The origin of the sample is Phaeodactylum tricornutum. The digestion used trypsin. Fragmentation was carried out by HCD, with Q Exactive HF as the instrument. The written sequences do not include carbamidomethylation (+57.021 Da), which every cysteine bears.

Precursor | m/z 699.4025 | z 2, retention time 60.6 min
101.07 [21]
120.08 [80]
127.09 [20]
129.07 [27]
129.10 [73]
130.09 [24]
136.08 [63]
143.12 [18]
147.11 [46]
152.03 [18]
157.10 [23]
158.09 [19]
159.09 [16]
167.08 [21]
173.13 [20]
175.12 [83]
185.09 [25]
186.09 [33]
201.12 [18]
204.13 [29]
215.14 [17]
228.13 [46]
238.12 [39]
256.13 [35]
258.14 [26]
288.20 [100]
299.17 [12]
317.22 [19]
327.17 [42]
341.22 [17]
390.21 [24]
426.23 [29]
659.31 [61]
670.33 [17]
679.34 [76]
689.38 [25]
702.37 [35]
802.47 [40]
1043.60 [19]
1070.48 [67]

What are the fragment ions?
147.11 [y1] | 204.13 [y2] | 317.22 [y3] | 689.38 [y7] | 802.47 [y8] | 1043.60 [y11] | 426.23 [b5] | 129.10 [y1-H2O] | 130.09 [y1-NH3] | 143.12 [a2]

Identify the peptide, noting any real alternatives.
VAPSAAVIGDVTIGK [99%]

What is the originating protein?
Uncharacterized protein (PTTT1_LOCUS38386, A0A8J9X683), residues 12 to 26.

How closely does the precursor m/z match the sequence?
The m/z should be 699.4036 in theory, so the error is -1.5 ppm.

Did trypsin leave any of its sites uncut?
Missed sites: 0.